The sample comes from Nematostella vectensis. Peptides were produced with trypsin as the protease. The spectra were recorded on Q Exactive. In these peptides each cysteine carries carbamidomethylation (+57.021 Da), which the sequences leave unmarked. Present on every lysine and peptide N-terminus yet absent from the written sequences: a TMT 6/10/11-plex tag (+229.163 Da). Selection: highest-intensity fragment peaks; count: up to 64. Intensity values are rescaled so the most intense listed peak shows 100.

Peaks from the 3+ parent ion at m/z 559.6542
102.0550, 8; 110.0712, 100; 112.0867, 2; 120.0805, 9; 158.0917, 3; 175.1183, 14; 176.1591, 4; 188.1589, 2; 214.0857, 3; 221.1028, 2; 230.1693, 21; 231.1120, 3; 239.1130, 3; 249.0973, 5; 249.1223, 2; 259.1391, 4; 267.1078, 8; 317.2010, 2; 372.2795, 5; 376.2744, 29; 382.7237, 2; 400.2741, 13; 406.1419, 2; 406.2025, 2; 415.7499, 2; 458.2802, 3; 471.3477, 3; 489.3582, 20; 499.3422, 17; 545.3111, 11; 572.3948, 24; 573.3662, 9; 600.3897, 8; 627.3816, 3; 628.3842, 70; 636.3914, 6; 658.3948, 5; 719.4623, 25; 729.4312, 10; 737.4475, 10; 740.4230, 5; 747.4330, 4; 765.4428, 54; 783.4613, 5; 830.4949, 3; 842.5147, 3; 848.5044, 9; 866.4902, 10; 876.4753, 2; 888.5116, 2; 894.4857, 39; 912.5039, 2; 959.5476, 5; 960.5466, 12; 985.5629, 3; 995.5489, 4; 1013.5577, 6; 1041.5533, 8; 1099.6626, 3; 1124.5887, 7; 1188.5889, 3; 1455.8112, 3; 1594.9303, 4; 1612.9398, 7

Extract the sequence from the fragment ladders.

For precursor m/z 559.6542 and charge 3+: neutral mass 1675.941 Da.

y series, C-terminal end first, starting from the mass of water plus a proton (19.018):
y1 376.2744: +357.2566 = K(+229.16)
y2 489.3582: +113.0838 = L/I
y3 636.3914: +147.0332 = M(+15.99)
y4 783.4613: +147.0699 = F
y5 912.5039: +129.0426 = E
Subtract the last y ion from the whole peptide (MH+): 764.44 = a stretch that the mass alone does not identify

b series read N-terminus first; origin at a proton (1.007):
b2 400.2741: +399.2668 = possibly A + V, or G + L/I, after taking off the terminal +229.16
b3 499.3422: +99.0681 = V
b4 628.3842: +129.0420 = E
b5 765.4428: +137.0586 = H
b6 894.4857: +129.0429 = E
b7 1041.5533: +147.0676 = F
b8 1188.5889: +147.0356 = M(+15.99)
Last b -> MH+ - H2O (whole peptide): 470.35 = possibly K(+229.16) + L/I

These singly charged ions give only part of the sequence: <399.2668>VEHEFM(+15.99)LK. I and L are not distinguished.

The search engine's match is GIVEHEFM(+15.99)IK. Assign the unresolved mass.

399.2668 = (+229.16)-GI (calculated 399.268)
Calculated mass 1675.937 Da; observed 1675.941 Da.

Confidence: almost certain, 99%
Fragment matches: imm. H at 110.0712, b4 at 628.3842, b5 at 765.4428, b6 at 894.4857, y1 at 376.2744, y4-CH4SO at 719.4623, y3-CH4SO at 572.3948, whole tag at 230.1693, y2 at 489.3582, b3 at 499.3422, b2 at 400.2741, a5 at 737.4475, a6 at 866.4902, imm. F at 120.0805, y5-CH4SO at 848.5044, a4 at 600.3897, internal EH at 267.1078, imm. E at 102.0550, b7 at 1041.5533, b8-CH4SO at 1124.5887, y3 at 636.3914, a7 at 1013.5577, a2 at 372.2795, y4 at 783.4613, internal EH-H2O at 249.0973, b5-H2O at 747.4330, b8 at 1188.5889, internal EH-CO at 239.1130, a3 at 471.3477, y6-CH4SO at 985.5629, b6-H2O at 876.4753, y5 at 912.5039